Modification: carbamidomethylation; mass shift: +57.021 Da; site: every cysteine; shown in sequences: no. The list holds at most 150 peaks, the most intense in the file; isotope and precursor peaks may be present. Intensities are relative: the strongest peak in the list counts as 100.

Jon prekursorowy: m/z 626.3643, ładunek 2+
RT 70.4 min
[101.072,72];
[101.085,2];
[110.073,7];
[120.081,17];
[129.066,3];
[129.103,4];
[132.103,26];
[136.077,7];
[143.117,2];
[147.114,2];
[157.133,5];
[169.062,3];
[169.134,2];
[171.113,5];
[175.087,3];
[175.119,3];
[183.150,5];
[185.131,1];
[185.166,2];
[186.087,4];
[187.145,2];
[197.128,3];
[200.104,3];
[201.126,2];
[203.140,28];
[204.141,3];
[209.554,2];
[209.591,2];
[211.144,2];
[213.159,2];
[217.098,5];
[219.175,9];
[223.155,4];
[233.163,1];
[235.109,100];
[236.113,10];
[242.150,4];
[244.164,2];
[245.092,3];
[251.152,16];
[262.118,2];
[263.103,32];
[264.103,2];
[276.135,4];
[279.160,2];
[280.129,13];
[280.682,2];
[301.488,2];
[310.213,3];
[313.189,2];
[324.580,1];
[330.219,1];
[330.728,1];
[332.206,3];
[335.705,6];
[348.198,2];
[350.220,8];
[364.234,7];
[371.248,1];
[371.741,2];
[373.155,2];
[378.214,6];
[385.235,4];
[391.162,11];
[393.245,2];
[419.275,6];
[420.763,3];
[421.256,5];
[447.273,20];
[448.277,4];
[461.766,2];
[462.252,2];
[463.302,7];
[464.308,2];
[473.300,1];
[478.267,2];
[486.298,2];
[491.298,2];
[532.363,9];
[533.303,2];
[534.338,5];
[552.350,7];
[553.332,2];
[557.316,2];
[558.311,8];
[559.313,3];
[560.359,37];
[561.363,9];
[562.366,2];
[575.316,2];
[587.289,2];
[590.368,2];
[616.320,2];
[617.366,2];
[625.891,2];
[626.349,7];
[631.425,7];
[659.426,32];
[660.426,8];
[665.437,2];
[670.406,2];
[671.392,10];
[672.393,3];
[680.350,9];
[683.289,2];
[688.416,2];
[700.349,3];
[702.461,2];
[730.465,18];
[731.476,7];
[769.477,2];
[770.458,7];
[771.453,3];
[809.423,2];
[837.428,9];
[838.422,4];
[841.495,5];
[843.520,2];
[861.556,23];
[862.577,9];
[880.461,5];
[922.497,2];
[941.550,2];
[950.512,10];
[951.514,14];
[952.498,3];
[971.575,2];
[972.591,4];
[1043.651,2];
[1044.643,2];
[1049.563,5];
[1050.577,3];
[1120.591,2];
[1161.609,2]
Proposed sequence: DFQPVLHLVAL
Confidence: 99%
Modifications: none; Molecular formula: C60H94N14O15; Monoisotopic mass: 1250.7023 Da; Precursor error: +9.4 ppm; Bond coverage: 8 of 10; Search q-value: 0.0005; Source protein: Collagen alpha-1(XVIII) chain (COL18A1, P39060); Position in protein: 1576-1586; Protein's organism: Homo sapiens; Measured neutral mass: 1250.714 Da; Cleavage: one end was not made by the enzyme; Stretches of unproven order: D1-F2, P4-V5
Assignments: a2 = 235.109; imm(Q) = 101.072; internal PVLHL = 560.359; b2 = 263.103; internal PVLHLV = 659.426; y2 = 203.140; y1 = 132.103; y8 = 861.556; internal PVLH = 447.273; imm(F) = 120.081; b3 = 391.162; b8 = 950.512; a2 isotope = 236.113; b7 = 837.428; internal PVLHL isotope = 561.363; internal PVLHLV isotope = 660.426; internal VLH = 350.220; y5 = 552.350; imm(H) = 110.073; internal VLHL = 463.302; internal LHL = 364.234; internal HLVA = 421.256; internal PVLH isotope = 448.277; y9-NH3 = 972.591; b2-H2O = 245.092; y2 isotope = 204.141; internal PVL = 310.213; b3-H2O = 373.155; internal VLHL isotope = 464.308; internal PVLHL 2nd isotope = 562.366; y6 = 665.437; b2 isotope = 264.103; b5 = 587.289; y2-H2O = 185.131

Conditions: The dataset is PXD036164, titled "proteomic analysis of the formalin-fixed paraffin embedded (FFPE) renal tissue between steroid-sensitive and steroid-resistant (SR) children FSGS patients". Sample source (organism): Homo sapiens. Pediatric focal segmental glomerulosclerosis patients were compared by steroid response to find proteins and pathways linked to steroid resistance. Formalin-fixed paraffin-embedded renal biopsies from steroid-sensitive and steroid-resistant patients were profiled by label-free LC-MS/MS proteomics. Experimental condition: material: kidney biopsy, formalin-fixed paraffin-embedded; clinical group: focal segmental glomerulosclerosis (children). Protein digestion was performed with trypsin. Fragment spectra were generated by HCD and measured on Q Exactive HF.